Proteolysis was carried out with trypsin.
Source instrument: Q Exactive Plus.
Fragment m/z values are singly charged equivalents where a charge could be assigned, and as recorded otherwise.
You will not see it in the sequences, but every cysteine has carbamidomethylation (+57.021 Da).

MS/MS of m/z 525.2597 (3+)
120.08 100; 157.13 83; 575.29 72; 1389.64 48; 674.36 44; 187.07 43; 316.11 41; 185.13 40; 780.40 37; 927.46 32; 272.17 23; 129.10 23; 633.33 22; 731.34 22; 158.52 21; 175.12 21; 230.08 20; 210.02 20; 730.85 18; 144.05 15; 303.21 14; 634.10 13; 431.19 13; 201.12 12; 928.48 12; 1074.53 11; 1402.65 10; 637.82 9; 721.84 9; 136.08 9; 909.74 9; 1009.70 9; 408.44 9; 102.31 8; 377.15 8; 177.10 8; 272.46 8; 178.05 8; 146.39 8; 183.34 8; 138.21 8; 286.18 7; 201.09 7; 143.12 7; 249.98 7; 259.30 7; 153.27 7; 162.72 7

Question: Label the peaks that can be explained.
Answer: 303.21 = y2 +RK, 633.33 = y5 +NTD, 780.40 = y6 +F, 927.46 = y7 +F, 1074.53 = y8 +F, 1389.64 = y11 +DAE, 730.85 = y12^2 +A, 185.13 = b2 +LA, 129.10 = y1-H2O, 286.18 = y2-NH3, 721.84 = y12-H2O^2, 157.13 = a2, 187.07 = internal-AD, 201.09 = internal-AE, 316.11 = internal-DAE, 120.08 = Imm-F, 731.34 = y12^2 13C

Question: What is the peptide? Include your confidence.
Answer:
1. LADAEFFFNTDRK 99%

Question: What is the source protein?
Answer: Glycine--tRNA ligase beta subunit (glyS, P67031), residues 327 to 339.

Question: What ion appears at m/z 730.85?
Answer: The ion at m/z 730.85 is y12^2, corresponding to the last 12 residues (ADAEFFFNTDRK), charge 2+.

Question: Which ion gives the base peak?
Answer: m/z: 120.08 | Ion: Imm-F | Description: the immonium ion of phenylalanine